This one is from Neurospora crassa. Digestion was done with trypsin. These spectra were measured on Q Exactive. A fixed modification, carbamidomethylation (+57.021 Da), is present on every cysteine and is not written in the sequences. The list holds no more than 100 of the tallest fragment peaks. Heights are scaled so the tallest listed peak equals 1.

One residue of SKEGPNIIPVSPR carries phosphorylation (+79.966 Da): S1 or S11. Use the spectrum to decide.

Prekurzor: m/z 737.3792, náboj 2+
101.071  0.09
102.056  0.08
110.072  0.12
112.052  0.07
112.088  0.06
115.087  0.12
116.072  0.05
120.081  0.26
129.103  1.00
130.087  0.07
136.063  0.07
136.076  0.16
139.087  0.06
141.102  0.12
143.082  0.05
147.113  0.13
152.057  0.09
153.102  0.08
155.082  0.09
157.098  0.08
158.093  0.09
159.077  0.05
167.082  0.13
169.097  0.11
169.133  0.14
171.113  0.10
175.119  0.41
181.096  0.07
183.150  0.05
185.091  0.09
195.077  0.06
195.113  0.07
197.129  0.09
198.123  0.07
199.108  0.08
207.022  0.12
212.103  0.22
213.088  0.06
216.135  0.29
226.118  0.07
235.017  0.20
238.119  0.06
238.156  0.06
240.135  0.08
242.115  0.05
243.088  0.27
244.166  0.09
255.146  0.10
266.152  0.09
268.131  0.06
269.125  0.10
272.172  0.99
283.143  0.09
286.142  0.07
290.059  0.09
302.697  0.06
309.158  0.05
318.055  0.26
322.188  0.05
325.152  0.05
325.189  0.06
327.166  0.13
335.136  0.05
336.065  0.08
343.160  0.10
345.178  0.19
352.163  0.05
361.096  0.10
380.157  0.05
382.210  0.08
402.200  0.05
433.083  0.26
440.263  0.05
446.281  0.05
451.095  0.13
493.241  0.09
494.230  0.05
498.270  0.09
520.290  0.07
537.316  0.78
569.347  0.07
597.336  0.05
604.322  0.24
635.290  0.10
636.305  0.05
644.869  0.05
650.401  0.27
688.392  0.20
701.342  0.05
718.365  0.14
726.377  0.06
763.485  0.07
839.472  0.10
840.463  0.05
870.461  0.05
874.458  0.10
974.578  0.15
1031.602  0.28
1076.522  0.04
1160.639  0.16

The signal assigned to b(2) at 216.135, b(3) at 345.178 and y(5) at 635.290 is compatible with S11 and not with S1. The modification is located at S11, i.e. SKEGPNIIPVS(ph)PR.

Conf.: confident
Marked peaks: 272.17: y(2) | 537.32: y(5)-98 | 175.12: y(1) | 216.14: b(2) | 1031.60: y(10)-98 | 650.40: y(6)-98 | 688.39: parent-98(2+) | 345.18: b(3) | 1160.64: y(11)-98 | 974.58: y(9)-98 | 327.17: b(3)-18 | 635.29: y(5) | 255.15: y(2)-17 | 269.13: int. GPN | 839.47: b(8) | 158.09: y(1)-17 | 199.11: b(2)-17 | 102.06: immonium E | 382.21: int. GPNI | 198.12: b(2)-18 | 763.49: y(7)-98 | 112.09: immonium R-17 | 726.38: b(7) | 325.19: int. PNI | 644.87: y(12)-98(2+) | 402.20: b(4) | 440.26: y(4)-98